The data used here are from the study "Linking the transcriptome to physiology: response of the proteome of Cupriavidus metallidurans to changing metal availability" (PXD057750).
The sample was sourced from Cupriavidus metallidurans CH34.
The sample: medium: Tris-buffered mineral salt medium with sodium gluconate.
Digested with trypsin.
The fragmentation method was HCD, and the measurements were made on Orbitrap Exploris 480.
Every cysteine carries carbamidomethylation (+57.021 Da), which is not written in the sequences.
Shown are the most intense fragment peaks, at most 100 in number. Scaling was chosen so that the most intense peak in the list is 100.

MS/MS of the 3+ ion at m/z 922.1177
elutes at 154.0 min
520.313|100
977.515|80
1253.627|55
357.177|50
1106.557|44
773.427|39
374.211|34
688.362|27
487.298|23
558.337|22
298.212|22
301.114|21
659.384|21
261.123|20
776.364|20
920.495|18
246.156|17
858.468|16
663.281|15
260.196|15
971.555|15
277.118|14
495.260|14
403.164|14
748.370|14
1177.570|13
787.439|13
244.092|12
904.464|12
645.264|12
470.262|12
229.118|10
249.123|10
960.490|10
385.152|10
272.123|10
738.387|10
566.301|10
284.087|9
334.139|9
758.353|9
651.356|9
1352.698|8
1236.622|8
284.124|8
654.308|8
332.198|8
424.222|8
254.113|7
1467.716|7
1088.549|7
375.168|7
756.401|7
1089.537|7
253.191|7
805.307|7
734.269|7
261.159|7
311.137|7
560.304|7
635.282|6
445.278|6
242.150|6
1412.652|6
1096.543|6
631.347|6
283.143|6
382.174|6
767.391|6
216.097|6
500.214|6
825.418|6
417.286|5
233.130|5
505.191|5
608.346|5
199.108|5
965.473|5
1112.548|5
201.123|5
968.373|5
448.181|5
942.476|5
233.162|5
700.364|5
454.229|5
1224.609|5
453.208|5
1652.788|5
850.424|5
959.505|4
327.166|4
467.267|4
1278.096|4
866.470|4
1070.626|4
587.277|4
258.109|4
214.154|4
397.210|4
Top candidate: IAIFYANDGFGQDVFEGFNTALQAR
Match probability: 0.99
Modified residues: none | Formula: C127H182N32O38 | Calculated mass: 2763.3293 Da | Protein match: Branched-chain amino acid ABC transporter, periplasmic component (Rmet_5877, Q1LAU0) | Position in protein: 172-196 | Protein's organism: Cupriavidus metallidurans | Neutral mass: 2763.331 Da
Annotation: y2 (246.156), b3 (298.212), int(AND) (301.114), int(AIF) (332.198), int(FEG) (334.139), y3 (374.211), int(FYA) (382.174), a4 (417.286), int(IFY) (424.222), b4 (445.278), int(FGQD) (448.181), y4 (487.298), int(AIFY) (495.260), y5 (558.337), b5 (608.346), y6 (659.384), y7-NH3 (756.401), y7 (773.427), y8 (920.495), y9-H2O (959.505), y9-NH3 (960.490), b9 (965.473), y9 (977.515), y10-H2O (1088.549), y10-NH3 (1089.537), y10 (1106.557), b10 (1112.548), y11 (1253.627), y12 (1352.698), b13 (1412.652), y13 (1467.716), y15 (1652.788)
Likely co-fragmented peptide: VEQIPADIGAEITLDQVLAVGAGDQIK, 3+, precursor 921.83. Ions: b2 (229.118), y2 (260.196), b3 (357.177), b4 (470.262), y5 (560.304), y7 (688.362), y9 (858.468), y10 (971.555), y11 (1070.626)